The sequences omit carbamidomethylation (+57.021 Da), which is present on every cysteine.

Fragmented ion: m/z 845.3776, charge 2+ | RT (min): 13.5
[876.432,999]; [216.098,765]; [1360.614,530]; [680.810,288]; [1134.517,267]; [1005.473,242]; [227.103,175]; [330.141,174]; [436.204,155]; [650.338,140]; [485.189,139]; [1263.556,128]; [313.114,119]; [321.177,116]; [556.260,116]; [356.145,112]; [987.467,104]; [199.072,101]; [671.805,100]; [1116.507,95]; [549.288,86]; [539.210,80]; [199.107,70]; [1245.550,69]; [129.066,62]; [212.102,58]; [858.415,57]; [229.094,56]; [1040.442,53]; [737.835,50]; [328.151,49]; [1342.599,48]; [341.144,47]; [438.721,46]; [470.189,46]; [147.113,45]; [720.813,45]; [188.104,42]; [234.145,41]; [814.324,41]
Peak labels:
ion	m/z
y1+	147.113
a2+	188.104
b2-NH3+	199.072
internal PE-CO	199.107
internal NP	212.102
b2+	216.098
internal PE	227.103
internal NN	229.094
y2+	234.145
b3-NH3+	313.114
y3+	321.177
internal PET	328.151
b3+	330.141
internal NPE	341.144
internal PEE	356.145
y4+	436.204
y8++	438.721
internal NPEE	470.189
internal PEEE	485.189
b5-NH3+	539.210
y5+	549.288
internal PETLD	556.260
y6+	650.338
y12-H2O++	671.805
y12++	680.810
y13++	737.835
b7+	814.324
y8-H2O+	858.415
y8+	876.432
y9-H2O+	987.467
y9+	1005.473
y10-H2O+	1116.507
y10+	1134.517
y11-H2O+	1245.550
y11+	1263.556
y12-H2O+	1342.599
y12+	1360.614
Peptide call: TNNPEEEPETLDSSK [almost certain]
Mods: none | Theoretical neutral mass: 1688.7377 Da | Precursor mass error: +1.7 ppm | Explained intensity: 97% | Organism: Saccharomyces cerevisiae | Precursor neutral mass: 1688.741 Da | Residues whose order the peaks leave open: T1-N2, P8-E9

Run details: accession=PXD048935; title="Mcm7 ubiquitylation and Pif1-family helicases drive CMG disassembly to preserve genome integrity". The sample was sourced from Saccharomyces cerevisiae. IgG bead immunoprecipitation from S-phase yeast extracts; SDS-PAGE on 4-12% Bis-Tris gels; each lane cut into 40 slices, trypsin digested (GeLC40); LC-MS/MS on Orbitrap Exploris 480; Scaffold analysis. Experimental condition: strain: W303 background; material: cell extract immunoprecipitate; time: mid S-phase; extract: IgG immunoprecipitation, gel lane cut into 40 slices. For digestion, trypsin was used. Run on Orbitrap Exploris 480.